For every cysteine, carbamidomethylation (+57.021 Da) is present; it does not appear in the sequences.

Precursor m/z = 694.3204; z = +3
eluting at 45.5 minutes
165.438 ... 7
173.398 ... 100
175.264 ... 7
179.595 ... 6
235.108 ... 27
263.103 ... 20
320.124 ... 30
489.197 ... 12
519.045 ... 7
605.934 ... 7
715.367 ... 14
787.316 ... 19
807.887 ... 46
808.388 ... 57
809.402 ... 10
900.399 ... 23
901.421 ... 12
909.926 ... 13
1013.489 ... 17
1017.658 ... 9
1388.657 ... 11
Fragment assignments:
808.39,y13++ M+1
807.89,y13++
320.12,b3
235.11,a2
900.40,y7
263.10,b2
787.32,y6
1013.49,y8
715.37,int. PEFDLI
909.93,y15++
489.20,int. PEFD
901.42,y15-NH3++
1388.66,y11
Best match: DFGFPEFDLIICDEAHR
Certainty: 90%
Close rivals: n/a
Modifications: only the fixed ones; Share of listed intensity explained: 66%; Backbone bonds with an ion: 7 of 16; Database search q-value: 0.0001

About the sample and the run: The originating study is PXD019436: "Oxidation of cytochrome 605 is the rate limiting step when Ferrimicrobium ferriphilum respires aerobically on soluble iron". The origin of the sample is Ferrimicrobium acidiphilum DSM 19497. Recorded for this sample: run type: fraction series; strain: DSM 19497; material: cells; fraction: basic reverse phase fraction 11. Protein cleavage by trypsin. Peptides were fragmented with HCD and the spectra were recorded on Orbitrap Fusion.